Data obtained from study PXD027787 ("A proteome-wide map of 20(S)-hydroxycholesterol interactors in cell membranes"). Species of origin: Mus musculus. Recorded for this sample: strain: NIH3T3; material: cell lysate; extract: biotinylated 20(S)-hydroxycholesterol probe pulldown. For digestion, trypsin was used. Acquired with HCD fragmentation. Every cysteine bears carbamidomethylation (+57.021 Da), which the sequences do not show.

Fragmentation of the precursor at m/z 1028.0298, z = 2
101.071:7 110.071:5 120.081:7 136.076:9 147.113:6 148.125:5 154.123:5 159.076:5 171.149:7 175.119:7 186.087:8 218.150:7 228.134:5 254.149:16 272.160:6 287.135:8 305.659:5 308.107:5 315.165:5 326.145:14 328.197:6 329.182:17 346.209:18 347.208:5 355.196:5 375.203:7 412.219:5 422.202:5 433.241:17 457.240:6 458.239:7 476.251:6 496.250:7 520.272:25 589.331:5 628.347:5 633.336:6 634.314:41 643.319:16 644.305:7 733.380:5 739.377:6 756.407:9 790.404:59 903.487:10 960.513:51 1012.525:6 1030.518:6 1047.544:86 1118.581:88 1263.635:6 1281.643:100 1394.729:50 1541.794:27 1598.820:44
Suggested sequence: GQTGLGFLYASGLGVNSSQAK
Estimated probability: 99%
Runners-up: none
Modified residues: none; Theoretical neutral mass: 2054.0433 Da; Mass error: +0.9 ppm; Explained intensity: 89%; Protein match: Protein sel-1 homolog 1 (Sel1l, Q9Z2G6); Location: 253-273; Residues the ladder does not order: G1-Q2, G4-L5
Interpreted peaks: 101.071 (imm. Q) | 120.081 (imm. F) | 136.076 (imm. Y) | 147.113 (y1) | 159.076 (TG internal) | 186.087 (b2) | 218.150 (y2) | 228.134 (GLG internal) | 254.149 (TGL-H2O internal) | 272.160 (TGL internal) | 287.135 (b3) | 315.165 (SGLG internal) | 326.145 (b4-H2O) | 328.197 (y3-H2O) | 329.182 (y3-NH3) | 346.209 (y3) | 375.203 (GLGF internal) | 433.241 (y4) | 457.240 (b5) | 496.250 (b6-H2O) | 520.272 (y5) | 634.314 (y6) | 643.319 (b7-H2O) | 644.305 (b7-NH3) | 733.380 (y7) | 756.407 (b8-H2O) | 790.404 (y8) | 903.487 (y9) | 960.513 (y10) | 1030.518 (y11-NH3) | 1047.544 (y11) | 1118.581 (y12) | 1263.635 (y13-H2O) | 1281.643 (y13) | 1394.729 (y14) | 1541.794 (y15) | 1598.820 (y16)